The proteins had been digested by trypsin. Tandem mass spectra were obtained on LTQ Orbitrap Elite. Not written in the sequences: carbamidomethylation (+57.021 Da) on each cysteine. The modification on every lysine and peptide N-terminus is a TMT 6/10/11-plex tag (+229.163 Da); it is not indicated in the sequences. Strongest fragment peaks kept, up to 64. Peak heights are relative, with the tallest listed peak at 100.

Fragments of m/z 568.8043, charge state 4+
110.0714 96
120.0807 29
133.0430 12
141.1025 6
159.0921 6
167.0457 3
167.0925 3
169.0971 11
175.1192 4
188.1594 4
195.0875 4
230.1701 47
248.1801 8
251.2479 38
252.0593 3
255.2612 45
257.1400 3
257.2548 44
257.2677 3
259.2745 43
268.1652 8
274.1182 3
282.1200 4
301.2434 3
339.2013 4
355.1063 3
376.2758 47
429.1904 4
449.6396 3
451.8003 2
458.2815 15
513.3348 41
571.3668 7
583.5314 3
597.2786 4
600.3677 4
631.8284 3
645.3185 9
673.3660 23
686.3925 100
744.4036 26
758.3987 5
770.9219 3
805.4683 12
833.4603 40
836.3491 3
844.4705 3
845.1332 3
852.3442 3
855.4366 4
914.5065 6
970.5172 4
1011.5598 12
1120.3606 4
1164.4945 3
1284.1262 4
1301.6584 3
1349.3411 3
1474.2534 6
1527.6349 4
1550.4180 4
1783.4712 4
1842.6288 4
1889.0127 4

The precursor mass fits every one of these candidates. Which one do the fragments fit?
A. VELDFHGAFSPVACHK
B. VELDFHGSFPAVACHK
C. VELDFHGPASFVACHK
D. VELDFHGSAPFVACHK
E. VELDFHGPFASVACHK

B (VELDFHGSFPAVACHK).

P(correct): 0.99
Ion assignments: 376.28 y1, 513.33 y2, 673.37 y3, 744.40 y4, 914.51 y6, 1011.56 y7, 458.28 b2, 571.37 b3, 686.39 b4, 833.46 b5, 970.52 b6, 301.24 a1, 805.47 a5, 141.10 int PA-CO, 167.09 int HG-CO, 169.10 int PA, 195.09 int HG, 268.17 int PAV, 282.12 int HGS, 339.20 int PAVA, 429.19 int FHGS, 110.07 immonium H, 120.08 immonium F, 133.04 immonium C(cam), 230.17 tag ion